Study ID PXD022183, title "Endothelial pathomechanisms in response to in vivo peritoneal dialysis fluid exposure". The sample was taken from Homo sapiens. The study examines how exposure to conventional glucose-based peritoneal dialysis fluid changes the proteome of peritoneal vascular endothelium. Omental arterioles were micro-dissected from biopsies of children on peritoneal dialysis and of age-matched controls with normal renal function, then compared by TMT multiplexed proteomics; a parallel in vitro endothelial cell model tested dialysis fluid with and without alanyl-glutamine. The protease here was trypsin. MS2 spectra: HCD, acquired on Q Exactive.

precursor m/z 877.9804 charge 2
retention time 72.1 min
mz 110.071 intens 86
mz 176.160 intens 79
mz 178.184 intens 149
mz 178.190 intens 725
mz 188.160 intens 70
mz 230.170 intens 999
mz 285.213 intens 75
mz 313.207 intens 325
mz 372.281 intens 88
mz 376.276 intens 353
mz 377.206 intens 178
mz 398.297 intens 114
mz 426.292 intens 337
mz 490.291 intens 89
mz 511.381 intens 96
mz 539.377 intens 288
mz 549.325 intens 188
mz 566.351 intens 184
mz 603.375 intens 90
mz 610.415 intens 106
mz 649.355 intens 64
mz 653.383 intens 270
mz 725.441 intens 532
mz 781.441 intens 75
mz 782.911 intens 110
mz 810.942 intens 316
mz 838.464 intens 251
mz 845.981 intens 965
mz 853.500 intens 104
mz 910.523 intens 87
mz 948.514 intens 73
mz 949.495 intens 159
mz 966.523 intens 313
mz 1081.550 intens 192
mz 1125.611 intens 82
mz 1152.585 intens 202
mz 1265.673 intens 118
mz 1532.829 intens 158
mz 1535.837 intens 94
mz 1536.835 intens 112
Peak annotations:
cleaved tag 230.170
y1 376.276
b1 377.206
b2-CH4SO 426.292
b2 490.291
b3-CH4SO 539.377
y2-NH3 549.325
y2 566.351
b3 603.375
b4-CH4SO 610.415
y3 653.383
b5-CH4SO 725.441
y4 781.441
y5 838.464
p-CH4SO(2+) 845.981
b6-CH4SO 853.500
b7-CH4SO 910.523
y6-H2O 948.514
y6-NH3 949.495
y6 966.523
y7 1081.550
b9-CH4SO 1125.611
y8 1152.585
y9 1265.673
Match: (+229.16)-M(+15.99)LLADQGQSW(+3.99)K(+229.16)
ID confidence: 90%
Molecular formula: C71[13C]8H129N17[15N]2O23S | Calculated monoisotopic mass: 1753.9439 Da | Bonds covered: 10 of 10 | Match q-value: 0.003 | Protein: Glutathione S-transferase P (GSTP1, P09211) | Residues: 20-30 | Order not fixed by the main ion series: none